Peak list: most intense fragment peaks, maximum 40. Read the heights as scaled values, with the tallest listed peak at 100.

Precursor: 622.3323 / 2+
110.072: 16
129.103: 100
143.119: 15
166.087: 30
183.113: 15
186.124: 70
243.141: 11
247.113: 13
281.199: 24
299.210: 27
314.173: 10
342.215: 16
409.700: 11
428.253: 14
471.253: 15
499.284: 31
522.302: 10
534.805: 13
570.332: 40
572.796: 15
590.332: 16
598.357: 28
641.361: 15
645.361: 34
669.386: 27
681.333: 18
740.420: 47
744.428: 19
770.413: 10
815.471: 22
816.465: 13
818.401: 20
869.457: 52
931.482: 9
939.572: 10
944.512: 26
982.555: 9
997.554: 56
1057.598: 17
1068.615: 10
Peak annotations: 522.302: y4, 669.386: y5 +F, 740.420: y6 +A, 869.457: y7 +E, 997.554: y8 +K, 499.284: y8^2+, 572.796: y9^2+ +M(ox), 247.113: b2 +VM(ox), 342.215: y3-NH3, 183.113: b2-CH4SO, 590.332: precursor-CH4SO^2+
Shortlist:
1. VM(ox)KEAFYIAR | 0.99
Modifications: oxidation on M2 | Formula: C57H90N14O15S | Calculated monoisotopic mass: 1242.6431 Da | Mass error: +5.6 ppm | Intensity explained: 31% | Bond coverage: 6 of 9 | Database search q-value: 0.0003 | Neutral mass: 1242.650 Da | Residues the ladder does not order: Y7-R10
Likely interfering peptide: GKIEAVGGKVEVG, 2+, precursor 621.86. Ions: 186.124: b2, 299.210: b3, 428.253: b4, 598.357: b6, 645.361: y7, 744.428: y8, 815.471: y9, 939.572: b10, 944.512: y10, 1057.598: y11, 1068.615: b11

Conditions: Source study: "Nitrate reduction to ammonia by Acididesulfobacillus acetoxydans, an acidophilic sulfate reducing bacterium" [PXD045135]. Sample from Acididesulfobacillus acetoxydans. Recorded for this sample: strain: DSM 29876; material: cells; medium: anoxic basal medium with glycerol and yeast extract; time: mid-exponential phase; treatment: sulfate as electron acceptor (20 mM sulfate). The proteins had been digested by trypsin. Peptides were fragmented with HCD and the spectra were recorded on Orbitrap Exploris 480.